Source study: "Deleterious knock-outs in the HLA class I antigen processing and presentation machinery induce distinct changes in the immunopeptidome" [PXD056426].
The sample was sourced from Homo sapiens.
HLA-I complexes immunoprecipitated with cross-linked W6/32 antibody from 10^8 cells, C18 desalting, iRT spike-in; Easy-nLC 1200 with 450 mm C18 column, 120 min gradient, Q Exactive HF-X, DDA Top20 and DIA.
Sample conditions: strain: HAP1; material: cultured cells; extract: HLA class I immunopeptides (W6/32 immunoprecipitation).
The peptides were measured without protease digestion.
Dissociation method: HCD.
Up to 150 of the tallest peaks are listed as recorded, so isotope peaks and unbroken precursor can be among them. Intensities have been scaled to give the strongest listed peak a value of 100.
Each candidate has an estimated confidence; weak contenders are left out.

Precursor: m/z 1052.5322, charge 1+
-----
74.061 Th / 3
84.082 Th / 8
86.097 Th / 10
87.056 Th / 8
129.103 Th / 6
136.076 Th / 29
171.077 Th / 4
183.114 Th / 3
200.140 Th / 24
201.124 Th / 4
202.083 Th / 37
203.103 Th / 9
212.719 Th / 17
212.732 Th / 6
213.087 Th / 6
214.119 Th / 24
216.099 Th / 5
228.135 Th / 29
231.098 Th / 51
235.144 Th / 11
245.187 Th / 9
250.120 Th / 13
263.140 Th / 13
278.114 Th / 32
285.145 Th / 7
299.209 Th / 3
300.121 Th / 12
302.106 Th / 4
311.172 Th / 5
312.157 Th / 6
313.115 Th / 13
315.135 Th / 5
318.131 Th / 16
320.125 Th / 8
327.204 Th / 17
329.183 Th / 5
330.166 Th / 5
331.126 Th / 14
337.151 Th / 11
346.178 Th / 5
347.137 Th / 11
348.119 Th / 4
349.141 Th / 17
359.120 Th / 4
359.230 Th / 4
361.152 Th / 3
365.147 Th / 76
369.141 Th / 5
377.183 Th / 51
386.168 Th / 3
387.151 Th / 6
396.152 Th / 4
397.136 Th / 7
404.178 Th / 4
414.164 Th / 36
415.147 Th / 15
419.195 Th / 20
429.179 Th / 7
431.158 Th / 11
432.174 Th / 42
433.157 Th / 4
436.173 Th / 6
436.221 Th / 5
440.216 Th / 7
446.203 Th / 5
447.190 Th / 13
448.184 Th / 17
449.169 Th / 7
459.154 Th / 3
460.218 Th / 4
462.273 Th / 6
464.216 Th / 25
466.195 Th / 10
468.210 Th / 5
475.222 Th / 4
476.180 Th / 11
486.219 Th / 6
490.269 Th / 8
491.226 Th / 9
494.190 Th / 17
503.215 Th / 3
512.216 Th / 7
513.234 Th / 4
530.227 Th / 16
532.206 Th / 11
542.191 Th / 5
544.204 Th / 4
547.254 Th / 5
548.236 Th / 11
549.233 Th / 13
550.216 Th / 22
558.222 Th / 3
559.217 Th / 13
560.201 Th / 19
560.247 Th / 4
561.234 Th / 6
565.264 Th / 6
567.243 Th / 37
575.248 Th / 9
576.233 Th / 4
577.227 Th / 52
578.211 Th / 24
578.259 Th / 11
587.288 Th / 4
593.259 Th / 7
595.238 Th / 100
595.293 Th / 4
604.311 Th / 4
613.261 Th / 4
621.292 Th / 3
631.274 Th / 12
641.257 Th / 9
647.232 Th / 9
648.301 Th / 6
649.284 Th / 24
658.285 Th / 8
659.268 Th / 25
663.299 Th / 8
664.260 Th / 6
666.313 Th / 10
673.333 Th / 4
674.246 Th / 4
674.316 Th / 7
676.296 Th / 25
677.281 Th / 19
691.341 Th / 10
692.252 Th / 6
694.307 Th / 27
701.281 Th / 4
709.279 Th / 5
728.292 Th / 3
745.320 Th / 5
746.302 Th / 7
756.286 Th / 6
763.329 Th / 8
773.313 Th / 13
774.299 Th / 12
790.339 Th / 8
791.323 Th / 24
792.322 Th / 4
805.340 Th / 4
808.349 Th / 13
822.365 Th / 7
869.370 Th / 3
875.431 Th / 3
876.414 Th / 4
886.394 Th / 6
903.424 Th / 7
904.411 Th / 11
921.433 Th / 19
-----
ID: TESNYVNIL [0.99]
Formula: C46H73N11O17
Calculated mass: 1051.5186 Da
Share of listed intensity explained: 47%
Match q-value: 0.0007
Residues the ladder does not order: T1-E2
Interpreted peaks:
245.187: y2
359.230: y3
231.098: b2
318.131: b3
432.174: b4
595.238: b5
694.307: b6
808.349: b7
921.433: b8
414.164: b4-H2O
415.147: b4-NH3
577.227: b5-H2O
578.211: b5-NH3
676.296: b6-H2O
677.281: b6-NH3
790.339: b7-H2O
791.323: b7-NH3
903.424: b8-H2O
904.411: b8-NH3
74.061: a1
203.103: a2
404.178: a4
567.243: a5
666.313: a6
313.115: int ESN-H2O
327.204: int VNI
331.126: int ESN
347.137: int SNY-H2O
365.147: int SNY
377.183: int NYV
464.216: int SNYV
490.269: int YVNI
491.226: int NYVN
494.190: int ESNY
86.097: imm. L/I
87.056: imm. N
136.076: imm. Y
792.322: b7-NH3 13C